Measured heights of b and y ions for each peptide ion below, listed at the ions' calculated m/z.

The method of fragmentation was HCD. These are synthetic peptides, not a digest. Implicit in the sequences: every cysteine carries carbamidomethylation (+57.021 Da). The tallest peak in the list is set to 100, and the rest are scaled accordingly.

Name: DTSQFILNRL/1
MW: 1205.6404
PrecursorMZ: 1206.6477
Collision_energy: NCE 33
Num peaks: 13
217.082 7 b2
288.203 6 y2
402.246 5 y3
432.173 18 b4
515.330 6 y4
579.241 40 b5
628.414 5 y5
692.325 16 b6
775.482 6 y6
805.409 4 b7
990.573 4 y8
1075.553 15 b9
1091.621 100 y9

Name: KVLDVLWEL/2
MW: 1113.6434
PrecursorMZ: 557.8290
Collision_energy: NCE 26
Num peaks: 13
132.102 43 y1
228.171 2 b2
261.145 22 y2
341.255 8 b3
427.760 14 b7++
447.224 14 y3
456.282 7 b4
492.282 8 b8++
555.350 29 b5
560.308 6 y4
668.434 84 b6
854.513 100 b7
983.556 74 b8

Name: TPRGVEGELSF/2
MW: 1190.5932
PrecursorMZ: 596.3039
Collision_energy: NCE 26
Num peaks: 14
166.086 36 y1
253.118 86 y2
355.209 2 b3
366.202 7 y3
413.706 20 b8++
470.248 30 b9++
511.299 7 b5
513.764 36 b10++
640.341 12 b6
681.309 2 y6
697.363 5 b7
826.405 83 b8
939.489 100 b9
1026.521 31 b10

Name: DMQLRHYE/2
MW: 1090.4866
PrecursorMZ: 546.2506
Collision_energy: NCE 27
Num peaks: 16
148.060 6 y1
247.075 14 b2
311.124 50 y2
375.133 16 b3
391.192 41 b6++
423.217 27 y6++
448.183 16 y3
472.724 44 b7++
488.217 3 b4
488.737 60 y7++
604.284 31 y4
644.318 34 b5
717.368 46 y5
781.377 100 b6
845.426 46 y6
944.441 2 b7

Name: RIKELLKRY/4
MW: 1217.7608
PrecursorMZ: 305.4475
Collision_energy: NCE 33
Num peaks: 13
182.081 9 y1
264.169 13 b4++
270.192 42 b2
290.184 12 y4++
320.711 22 b5++
338.182 59 y2
398.287 28 b3
466.277 100 y3
527.330 29 b4
579.361 85 y4
640.414 11 b5
692.445 25 y5
821.488 12 y6

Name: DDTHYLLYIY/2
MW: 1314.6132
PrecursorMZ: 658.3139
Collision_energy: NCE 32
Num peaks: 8
182.081 47 y1
295.165 19 y2
469.168 15 b4
632.231 44 b5
745.315 67 b6
858.399 100 b7
1021.463 51 b8
1134.547 3 b9